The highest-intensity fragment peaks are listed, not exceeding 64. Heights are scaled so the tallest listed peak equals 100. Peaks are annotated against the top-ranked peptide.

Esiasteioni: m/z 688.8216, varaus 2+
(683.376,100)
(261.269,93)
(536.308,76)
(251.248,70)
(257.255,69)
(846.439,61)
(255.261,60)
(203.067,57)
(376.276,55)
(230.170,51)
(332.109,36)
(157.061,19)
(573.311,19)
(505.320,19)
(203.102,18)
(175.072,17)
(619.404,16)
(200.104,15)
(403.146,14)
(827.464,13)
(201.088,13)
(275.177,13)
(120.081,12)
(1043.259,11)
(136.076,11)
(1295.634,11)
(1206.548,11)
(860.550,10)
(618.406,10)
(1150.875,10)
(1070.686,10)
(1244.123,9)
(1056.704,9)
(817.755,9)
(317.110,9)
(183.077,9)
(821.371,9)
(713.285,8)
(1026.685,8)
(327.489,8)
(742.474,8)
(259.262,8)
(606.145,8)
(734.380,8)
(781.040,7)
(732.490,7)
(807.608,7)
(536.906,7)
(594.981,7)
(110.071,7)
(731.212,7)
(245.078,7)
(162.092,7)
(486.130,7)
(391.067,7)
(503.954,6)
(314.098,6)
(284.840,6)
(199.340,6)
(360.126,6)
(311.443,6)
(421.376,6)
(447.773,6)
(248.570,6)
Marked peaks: {"376.28": "y1 +K[TMT6plex]", "536.31": "y2 +C[Carbamidomethyl]", "683.38": "y3 +F", "846.44": "y4 +Y", "203.07": "b2 +SD", "332.11": "b3 +E", "403.15": "b4 +A", "314.10": "b3-H2O", "175.07": "a2", "120.08": "Imm-F", "136.08": "Imm-Y", "230.17": "tag ion"}
Hits:
#1 SDEAQYFC[Carbamidomethyl]K[TMT6plex] - 99%
Elemental formula: C57[13C]4H90N13[15N]O20S | Error: +0.4 ppm | Share of listed intensity explained: 40% | Bond coverage: 7 of 8 | Protein: Heparan sulfate proteoglycan 2 (Perlecan) (MGAL_10B011369, A0A8B6D4G6)

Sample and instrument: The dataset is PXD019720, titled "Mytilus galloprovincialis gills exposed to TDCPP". The specimen is from Mytilus galloprovincialis. The protease used was trypsin. Acquisition was done on LTQ Orbitrap Elite.